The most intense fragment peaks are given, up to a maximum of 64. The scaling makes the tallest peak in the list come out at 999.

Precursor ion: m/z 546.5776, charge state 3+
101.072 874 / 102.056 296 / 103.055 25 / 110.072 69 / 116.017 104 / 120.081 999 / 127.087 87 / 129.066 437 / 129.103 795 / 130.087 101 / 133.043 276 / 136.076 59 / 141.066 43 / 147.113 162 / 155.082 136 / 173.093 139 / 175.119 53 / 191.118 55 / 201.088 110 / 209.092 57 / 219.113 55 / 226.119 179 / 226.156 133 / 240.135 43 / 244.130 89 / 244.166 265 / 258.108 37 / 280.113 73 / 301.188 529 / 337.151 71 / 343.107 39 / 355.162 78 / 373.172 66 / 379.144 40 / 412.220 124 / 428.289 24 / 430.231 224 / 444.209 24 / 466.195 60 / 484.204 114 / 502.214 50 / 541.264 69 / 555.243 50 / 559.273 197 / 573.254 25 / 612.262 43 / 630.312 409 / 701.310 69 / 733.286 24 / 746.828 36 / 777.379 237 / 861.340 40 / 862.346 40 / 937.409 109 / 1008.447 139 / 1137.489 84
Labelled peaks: 120.081 F immonium | 101.072 a2 | 129.103 y1-18 | 301.188 y3 | 129.066 b2 | 630.312 y6 | 102.056 E immonium | 133.043 C(cam) immonium | 244.166 y2 | 777.379 y7 | 430.231 y4 | 559.273 y5 | 147.113 y1 | 1008.447 y9 | 173.093 int(AE-28) | 155.082 int(GP) | 226.156 y2-18 | 412.220 y4-18 | 484.204 b5-17 | 201.088 int(AE) | 937.409 y8 | 130.087 y1-17 | 244.130 int(DK) | 127.087 int(GP-28) | 1137.489 y10 | 355.162 int(EDK-18) | 701.310 b7 | 541.264 y5-18 | 373.172 int(EDK) | 191.118 int(FA-28) | 219.113 int(FA) | 502.214 int(EDKE) | 612.262 b6-18 | 379.144 int(AC(cam)F) | 862.346 b8+i | 861.340 b8 | 258.108 b3 | 444.209 int(AEDK)
Putative peptide: GAEDKEAC(cam)FAEEGPK
P(correct): 99%
Modified residues: carbamidomethylation on C8
Formula: C68H104N18O27S
Calculated mass: 1636.7039 Da
Share of listed intensity explained: 88%
Cleavages seen: 12 of 14
Protein: Albumin (ALB, A0A3Q2I2E9)
Residues: 620-634
Observed mass: 1636.711 Da
Cleavage: one end was not made by the enzyme

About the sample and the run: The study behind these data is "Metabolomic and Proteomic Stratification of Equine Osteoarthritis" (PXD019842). The biological source of the sample is Equus caballus. The sample: material: synovial fluid; extract: native (no depletion). enzyme=trypsin. MS used: Q Exactive.